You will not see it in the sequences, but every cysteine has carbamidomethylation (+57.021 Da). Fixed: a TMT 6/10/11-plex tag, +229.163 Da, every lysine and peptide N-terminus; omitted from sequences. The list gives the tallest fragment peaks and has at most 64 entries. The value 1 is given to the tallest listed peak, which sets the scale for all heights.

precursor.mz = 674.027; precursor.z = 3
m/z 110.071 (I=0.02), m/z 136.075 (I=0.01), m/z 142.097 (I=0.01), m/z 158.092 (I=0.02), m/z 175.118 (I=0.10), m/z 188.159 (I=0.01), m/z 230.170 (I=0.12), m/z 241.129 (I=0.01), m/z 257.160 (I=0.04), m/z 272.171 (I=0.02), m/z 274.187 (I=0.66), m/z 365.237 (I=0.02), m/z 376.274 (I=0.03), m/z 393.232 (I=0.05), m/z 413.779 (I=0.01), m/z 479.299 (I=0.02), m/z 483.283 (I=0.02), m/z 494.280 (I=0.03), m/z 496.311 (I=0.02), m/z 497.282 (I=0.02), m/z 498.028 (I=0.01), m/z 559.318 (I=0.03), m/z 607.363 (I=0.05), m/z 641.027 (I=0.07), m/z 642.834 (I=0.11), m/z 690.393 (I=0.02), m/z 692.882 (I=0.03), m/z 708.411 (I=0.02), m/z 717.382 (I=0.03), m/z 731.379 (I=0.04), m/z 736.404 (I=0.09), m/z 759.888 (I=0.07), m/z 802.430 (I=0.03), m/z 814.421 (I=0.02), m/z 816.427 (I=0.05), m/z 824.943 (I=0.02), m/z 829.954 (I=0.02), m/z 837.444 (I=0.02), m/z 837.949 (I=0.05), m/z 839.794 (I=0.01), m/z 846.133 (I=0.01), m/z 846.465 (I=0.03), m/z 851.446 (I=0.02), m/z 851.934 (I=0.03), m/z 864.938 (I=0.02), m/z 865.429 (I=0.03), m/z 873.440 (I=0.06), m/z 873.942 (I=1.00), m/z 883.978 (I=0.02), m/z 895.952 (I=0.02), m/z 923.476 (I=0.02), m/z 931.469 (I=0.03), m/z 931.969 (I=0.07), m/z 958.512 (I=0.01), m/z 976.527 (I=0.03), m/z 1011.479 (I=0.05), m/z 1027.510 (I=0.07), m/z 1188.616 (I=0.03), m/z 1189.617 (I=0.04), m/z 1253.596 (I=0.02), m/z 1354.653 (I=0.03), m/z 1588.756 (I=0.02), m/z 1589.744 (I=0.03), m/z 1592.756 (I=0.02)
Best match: YTLETRPNQEGIDVR
Match confidence: very strong, 99%
Matched intensity: 71%
Bonds covered: 9 of 14
Measured neutral mass: 2019.059 Da
Residues whose order the peaks leave open: T5-R6, P7-E10, I12-D13
Explained peaks:
m/z 110.071 (I=0.02) <none>, m/z 136.075 (I=0.01) <immonium Y>, m/z 142.097 (I=0.01) <none>, m/z 158.092 (I=0.02) <y1-NH3>, m/z 175.118 (I=0.10) <y1>, m/z 188.159 (I=0.01) <none>, m/z 230.170 (I=0.12) <cleaved tag>, m/z 241.129 (I=0.01) <none>, m/z 257.160 (I=0.04) <y2-NH3>, m/z 272.171 (I=0.02) <none>, m/z 274.187 (I=0.66) <y2>, m/z 365.237 (I=0.02) <a1>, m/z 376.274 (I=0.03) <none>, m/z 393.232 (I=0.05) <b1>, m/z 413.779 (I=0.01) <none>, m/z 479.299 (I=0.02) <none>, m/z 483.283 (I=0.02) <none>, m/z 494.280 (I=0.03) <b2>, m/z 496.311 (I=0.02) <none>, m/z 497.282 (I=0.02) <b6++>, m/z 498.028 (I=0.01) <none>, m/z 559.318 (I=0.03) <y5>, m/z 607.363 (I=0.05) <b3>, m/z 641.027 (I=0.07) <none>, m/z 642.834 (I=0.11) <y11++>, m/z 690.393 (I=0.02) <none>, m/z 692.882 (I=0.03) <none>, m/z 708.411 (I=0.02) <a4>, m/z 717.382 (I=0.03) <none>, m/z 731.379 (I=0.04) <b10++>, m/z 736.404 (I=0.09) <b4>, m/z 759.888 (I=0.07) <b11++>, m/z 802.430 (I=0.03) <none>, m/z 814.421 (I=0.02) <y14++>, m/z 816.427 (I=0.05) <none>, m/z 824.943 (I=0.02) <none>, m/z 829.954 (I=0.02) <none>, m/z 837.444 (I=0.02) <none>, m/z 837.949 (I=0.05) <none>, m/z 839.794 (I=0.01) <none>, m/z 846.133 (I=0.01) <none>, m/z 846.465 (I=0.03) <none>, m/z 851.446 (I=0.02) <none>, m/z 851.934 (I=0.03) <none>, m/z 864.938 (I=0.02) <b13-H2O++>, m/z 865.429 (I=0.03) <b13-NH3++>, m/z 873.440 (I=0.06) <none>, m/z 873.942 (I=1.00) <b13++>, m/z 883.978 (I=0.02) <none>, m/z 895.952 (I=0.02) <none>, m/z 923.476 (I=0.02) <b14++>, m/z 931.469 (I=0.03) <none>, m/z 931.969 (I=0.07) <none>, m/z 958.512 (I=0.01) <none>, m/z 976.527 (I=0.03) <b6-NH3>, m/z 1011.479 (I=0.05) <none>, m/z 1027.510 (I=0.07) <y9>, m/z 1188.616 (I=0.03) <none>, m/z 1189.617 (I=0.04) <none>, m/z 1253.596 (I=0.02) <none>, m/z 1354.653 (I=0.03) <none>, m/z 1588.756 (I=0.02) <none>, m/z 1589.744 (I=0.03) <none>, m/z 1592.756 (I=0.02) <none>

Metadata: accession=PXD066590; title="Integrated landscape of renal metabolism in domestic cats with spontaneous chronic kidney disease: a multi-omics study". Species of origin: Felis catus. Recorded for this sample: material: kidney cortex. Proteins were proteolysed with trypsin. MS/MS acquired on Orbitrap Fusion Lumos.